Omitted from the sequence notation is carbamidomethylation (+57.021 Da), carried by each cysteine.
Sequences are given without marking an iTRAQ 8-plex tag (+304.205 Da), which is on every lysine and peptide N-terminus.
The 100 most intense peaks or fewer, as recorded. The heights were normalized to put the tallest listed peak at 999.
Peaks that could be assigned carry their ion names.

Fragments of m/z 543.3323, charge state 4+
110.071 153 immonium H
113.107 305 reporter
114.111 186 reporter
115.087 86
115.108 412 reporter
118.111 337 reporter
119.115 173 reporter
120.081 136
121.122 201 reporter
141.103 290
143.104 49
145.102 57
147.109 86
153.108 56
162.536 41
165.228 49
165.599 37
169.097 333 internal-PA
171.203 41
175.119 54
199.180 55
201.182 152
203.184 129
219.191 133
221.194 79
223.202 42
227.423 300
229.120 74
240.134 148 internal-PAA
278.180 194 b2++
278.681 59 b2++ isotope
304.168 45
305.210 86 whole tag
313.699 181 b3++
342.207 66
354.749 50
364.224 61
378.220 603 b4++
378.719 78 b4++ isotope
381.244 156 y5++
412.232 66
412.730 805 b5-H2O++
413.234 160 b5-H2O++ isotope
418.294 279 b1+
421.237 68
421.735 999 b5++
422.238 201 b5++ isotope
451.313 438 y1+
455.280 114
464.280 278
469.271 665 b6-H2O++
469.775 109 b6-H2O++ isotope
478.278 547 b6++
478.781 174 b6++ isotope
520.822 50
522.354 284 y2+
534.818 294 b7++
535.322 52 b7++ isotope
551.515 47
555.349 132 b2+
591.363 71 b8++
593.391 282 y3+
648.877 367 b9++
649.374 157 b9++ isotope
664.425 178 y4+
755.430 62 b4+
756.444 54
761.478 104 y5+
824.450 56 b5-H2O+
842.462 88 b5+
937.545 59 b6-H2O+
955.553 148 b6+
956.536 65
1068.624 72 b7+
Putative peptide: IHAESLLLDLPAAAK
Certainty: very strong, 99%
Formula: C85[13C]14H168N24[15N]2O27
Precursor error: +0.8 ppm
Intensity explained: 78%
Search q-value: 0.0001
Measured neutral mass: 2169.300 Da

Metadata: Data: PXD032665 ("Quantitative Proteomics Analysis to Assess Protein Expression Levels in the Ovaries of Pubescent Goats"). The sample was obtained from Capra hircus. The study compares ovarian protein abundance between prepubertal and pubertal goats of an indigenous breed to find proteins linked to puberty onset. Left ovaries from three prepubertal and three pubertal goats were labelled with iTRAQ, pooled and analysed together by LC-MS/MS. Experimental condition: strain: Anhui white goat; material: ovary; itraq mix: prepubertal and pubertal ovaries. Digested with trypsin. The experiment used Q Exactive HF as its mass spectrometer.